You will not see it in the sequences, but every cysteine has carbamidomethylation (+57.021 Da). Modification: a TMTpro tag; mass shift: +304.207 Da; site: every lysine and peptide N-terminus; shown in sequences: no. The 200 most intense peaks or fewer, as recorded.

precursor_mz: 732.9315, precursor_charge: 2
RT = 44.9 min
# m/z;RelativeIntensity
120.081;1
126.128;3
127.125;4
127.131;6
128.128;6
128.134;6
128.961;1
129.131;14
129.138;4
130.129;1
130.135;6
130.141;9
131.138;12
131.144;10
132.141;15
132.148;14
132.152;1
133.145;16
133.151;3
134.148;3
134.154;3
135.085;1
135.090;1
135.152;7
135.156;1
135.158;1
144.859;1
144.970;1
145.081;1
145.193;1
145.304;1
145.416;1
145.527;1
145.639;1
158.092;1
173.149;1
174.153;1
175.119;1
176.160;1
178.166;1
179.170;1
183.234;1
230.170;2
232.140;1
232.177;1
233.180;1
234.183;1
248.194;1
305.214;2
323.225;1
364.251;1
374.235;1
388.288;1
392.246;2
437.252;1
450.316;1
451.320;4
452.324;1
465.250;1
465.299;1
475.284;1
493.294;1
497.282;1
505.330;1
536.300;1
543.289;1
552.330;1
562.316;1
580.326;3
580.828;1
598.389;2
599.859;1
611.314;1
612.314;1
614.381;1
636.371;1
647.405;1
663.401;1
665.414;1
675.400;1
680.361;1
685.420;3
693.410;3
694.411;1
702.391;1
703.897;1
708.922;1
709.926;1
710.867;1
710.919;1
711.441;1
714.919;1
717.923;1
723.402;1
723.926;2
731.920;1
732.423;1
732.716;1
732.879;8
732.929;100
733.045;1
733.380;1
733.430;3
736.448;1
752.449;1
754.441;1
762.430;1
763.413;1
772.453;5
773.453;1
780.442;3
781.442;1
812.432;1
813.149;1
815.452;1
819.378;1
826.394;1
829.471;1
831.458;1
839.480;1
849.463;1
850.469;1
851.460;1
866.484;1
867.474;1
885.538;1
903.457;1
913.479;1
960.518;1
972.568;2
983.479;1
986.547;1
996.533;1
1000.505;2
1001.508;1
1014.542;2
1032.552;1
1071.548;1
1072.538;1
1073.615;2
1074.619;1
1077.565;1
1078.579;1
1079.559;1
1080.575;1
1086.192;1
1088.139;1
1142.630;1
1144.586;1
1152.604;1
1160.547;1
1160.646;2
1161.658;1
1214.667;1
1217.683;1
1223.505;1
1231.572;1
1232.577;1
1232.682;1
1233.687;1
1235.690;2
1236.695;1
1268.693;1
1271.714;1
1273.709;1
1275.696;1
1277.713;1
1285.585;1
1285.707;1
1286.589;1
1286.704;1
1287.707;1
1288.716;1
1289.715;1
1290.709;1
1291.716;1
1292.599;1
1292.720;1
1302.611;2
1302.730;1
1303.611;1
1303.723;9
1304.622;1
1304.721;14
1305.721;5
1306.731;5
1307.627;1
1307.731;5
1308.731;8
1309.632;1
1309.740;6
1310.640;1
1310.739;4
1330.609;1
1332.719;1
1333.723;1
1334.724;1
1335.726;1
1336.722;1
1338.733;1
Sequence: STSISSFK
Reliability: 99%
Formula: C53[13C]14H111N11[15N]4O20
Calculated monoisotopic mass: 1463.8481 Da
Matched intensity: 72%
Bonds covered: 7 of 7
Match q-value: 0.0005
Source protein: Plastin-1 (Pls1, Q3V0K9)
Residues whose order the peaks leave open: none
Peak assignments: 120.081 (imm. F), 126.128 (reporter), 127.125 (reporter), 127.131 (reporter), 128.128 (reporter), 128.134 (reporter), 129.131 (reporter), 129.138 (reporter), 130.129 (reporter), 130.135 (reporter), 130.141 (reporter), 131.138 (reporter), 131.144 (reporter), 132.141 (reporter), 132.148 (reporter), 132.152 (reporter), 133.145 (reporter), 133.151 (reporter), 134.148 (reporter), 134.154 (reporter), 135.152 (reporter), 135.156 (reporter), 135.158 (reporter), 305.214 (cleaved tag), 364.251 (a(1)), 392.246 (b(1)), 451.320 (y(1)), 452.324 (y(1) iso1), 465.299 (a(2)), 475.284 (b(2)-H2O), 493.294 (b(2)), 552.330 (a(3)), 562.316 (b(3)-H2O), 580.326 (b(3)), 598.389 (y(2)), 665.414 (a(4)), 675.400 (b(4)-H2O), 685.420 (y(3)), 693.410 (b(4)), 694.411 (b(4) iso1), 723.926 (prec-H2O^2), 732.929 (prec^2), 733.430 (prec^2 iso1), 752.449 (a(5)), 754.441 (y(4)-H2O), 762.430 (b(5)-H2O), 772.453 (y(4)), 773.453 (y(4) iso1), 780.442 (b(5)), 781.442 (b(5) iso1), 839.480 (a(6)), 849.463 (b(6)-H2O), 850.469 (b(6)-H2O iso1), 867.474 (b(6)), 885.538 (y(5)), 972.568 (y(6)), 986.547 (a(7)), 996.533 (b(7)-H2O), 1014.542 (b(7)), 1073.615 (y(7)), 1074.619 (y(7) iso1)

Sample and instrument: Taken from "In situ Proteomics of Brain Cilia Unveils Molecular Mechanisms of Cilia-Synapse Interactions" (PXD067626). Source species: Mus musculus. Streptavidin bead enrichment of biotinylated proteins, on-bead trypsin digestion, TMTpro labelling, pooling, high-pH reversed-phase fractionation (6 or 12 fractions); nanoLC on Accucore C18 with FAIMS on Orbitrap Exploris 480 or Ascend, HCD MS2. The sample: extract: streptavidin-enriched biotinylated proteins; fraction: fraction 9. The proteins had been digested by trypsin. Method used for fragmentation: HCD.